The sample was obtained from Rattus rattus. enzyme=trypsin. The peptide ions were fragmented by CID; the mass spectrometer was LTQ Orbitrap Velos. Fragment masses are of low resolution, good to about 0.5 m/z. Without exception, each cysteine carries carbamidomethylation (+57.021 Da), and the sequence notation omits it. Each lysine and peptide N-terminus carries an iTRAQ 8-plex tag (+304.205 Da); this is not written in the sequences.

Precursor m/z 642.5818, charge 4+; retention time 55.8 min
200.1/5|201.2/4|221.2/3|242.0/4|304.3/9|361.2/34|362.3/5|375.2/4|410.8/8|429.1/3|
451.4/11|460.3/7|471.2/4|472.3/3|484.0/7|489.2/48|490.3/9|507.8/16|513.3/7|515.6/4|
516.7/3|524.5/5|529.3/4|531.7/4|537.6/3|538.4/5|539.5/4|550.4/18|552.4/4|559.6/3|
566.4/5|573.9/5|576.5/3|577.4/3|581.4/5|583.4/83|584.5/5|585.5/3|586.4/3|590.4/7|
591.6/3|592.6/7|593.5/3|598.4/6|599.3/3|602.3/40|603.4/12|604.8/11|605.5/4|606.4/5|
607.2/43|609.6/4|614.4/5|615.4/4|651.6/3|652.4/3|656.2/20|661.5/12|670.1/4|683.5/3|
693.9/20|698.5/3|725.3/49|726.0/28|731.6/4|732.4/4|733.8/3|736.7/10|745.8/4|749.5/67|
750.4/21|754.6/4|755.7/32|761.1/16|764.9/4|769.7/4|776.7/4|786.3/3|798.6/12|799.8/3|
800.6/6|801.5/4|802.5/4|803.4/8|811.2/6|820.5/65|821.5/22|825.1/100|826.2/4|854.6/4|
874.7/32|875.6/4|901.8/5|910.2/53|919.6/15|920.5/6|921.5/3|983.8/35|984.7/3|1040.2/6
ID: W(+31.99)EAERAELQAQVAFLQGER, 85%; or other, 15%
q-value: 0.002 | Stretches of unproven order: W1-E7, E18-R19
Explained peaks:
304.3  y2+
361.2  y3+
489.2  y4+
602.3  y5+
749.5  y6+
820.5  y7+
410.8  y7++
919.6  y8+
604.8  b7++
661.5  b8++
725.3  b9++
761.1  b10++
825.1  b11++
874.7  b12++
910.2  b13++
983.8  b14++
362.3  y3+ isotope
490.3  y4+ isotope
603.4  y5+ isotope
750.4  y6+ isotope
821.5  y7+ isotope
920.5  y8+ isotope